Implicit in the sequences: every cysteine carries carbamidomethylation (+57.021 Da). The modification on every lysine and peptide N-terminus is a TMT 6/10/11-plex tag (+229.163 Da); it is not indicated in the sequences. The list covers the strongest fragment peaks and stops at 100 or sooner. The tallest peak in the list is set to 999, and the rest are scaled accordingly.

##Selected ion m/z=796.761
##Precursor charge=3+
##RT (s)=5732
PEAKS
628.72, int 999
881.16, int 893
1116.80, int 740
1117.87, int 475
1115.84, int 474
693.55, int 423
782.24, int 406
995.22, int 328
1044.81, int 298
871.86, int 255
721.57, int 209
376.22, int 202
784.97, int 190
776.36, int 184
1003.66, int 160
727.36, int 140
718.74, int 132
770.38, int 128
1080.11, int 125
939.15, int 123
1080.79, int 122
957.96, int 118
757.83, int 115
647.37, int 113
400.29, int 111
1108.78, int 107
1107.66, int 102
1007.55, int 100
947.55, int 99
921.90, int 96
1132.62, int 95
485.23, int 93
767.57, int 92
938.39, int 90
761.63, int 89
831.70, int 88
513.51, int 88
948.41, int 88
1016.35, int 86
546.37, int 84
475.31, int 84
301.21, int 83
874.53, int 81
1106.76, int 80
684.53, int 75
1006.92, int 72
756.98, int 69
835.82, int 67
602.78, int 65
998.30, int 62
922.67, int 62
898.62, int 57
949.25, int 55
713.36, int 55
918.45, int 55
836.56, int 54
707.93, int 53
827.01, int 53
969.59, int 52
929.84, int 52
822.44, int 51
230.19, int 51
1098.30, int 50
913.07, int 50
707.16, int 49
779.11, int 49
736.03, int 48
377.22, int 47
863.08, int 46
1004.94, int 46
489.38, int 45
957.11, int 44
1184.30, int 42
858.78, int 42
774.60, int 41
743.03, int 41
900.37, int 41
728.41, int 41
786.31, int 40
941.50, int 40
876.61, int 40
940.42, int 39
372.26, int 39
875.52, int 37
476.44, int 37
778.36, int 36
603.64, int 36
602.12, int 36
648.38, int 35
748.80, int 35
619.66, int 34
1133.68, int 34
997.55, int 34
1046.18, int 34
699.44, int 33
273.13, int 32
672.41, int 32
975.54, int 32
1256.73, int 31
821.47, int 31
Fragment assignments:
376.22: y1 +K
475.31: y2 +V
546.37: y3 +A
647.37: y4 +T
876.61: y7 +SAA
947.55: y8 +A
1256.73: y11 +GTE[Cation:Na]
628.72: y11++
693.55: y12++ +E
757.83: y13++ +E
831.70: y14++ +F
881.16: y15++ +V
938.39: y16++ +D
995.22: y17++ +L
1044.81: y18++ +V
301.21: b1 +A
400.29: b2 +V
513.51: b3 +L
727.36: b5 +DV
874.53: b6 +F
1003.66: b7 +E
1132.62: b8 +E
721.57: b11++ +GTE[Cation:Na]
921.90: b16++
957.96: b17++ +A
273.13: a1
372.26: a2
485.23: a3
871.86: b15++ or y15-H2O++
377.22: y1 13C
476.44: y2 13C
648.38: y4 13C
728.41: b5 13C
875.52: b6 13C
1133.68: b8 13C
Candidate: AVLDVFEEGTEASAATAVK with a sodium ion in place of a proton (+21.982 Da) (unlocalised)
Probability correct: 0.90
Protein: Alpha-1-antichymotrypsin (SERPINA3, P01011) | Position in protein: 361-379 | Species: Homo sapiens

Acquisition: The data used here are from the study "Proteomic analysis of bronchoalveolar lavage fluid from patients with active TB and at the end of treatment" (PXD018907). This one is from Homo sapiens. Digestion was done with trypsin. Instrument: Orbitrap Fusion Lumos (fragmentation by CID). Fragment masses are of low resolution, good to about 0.5 m/z.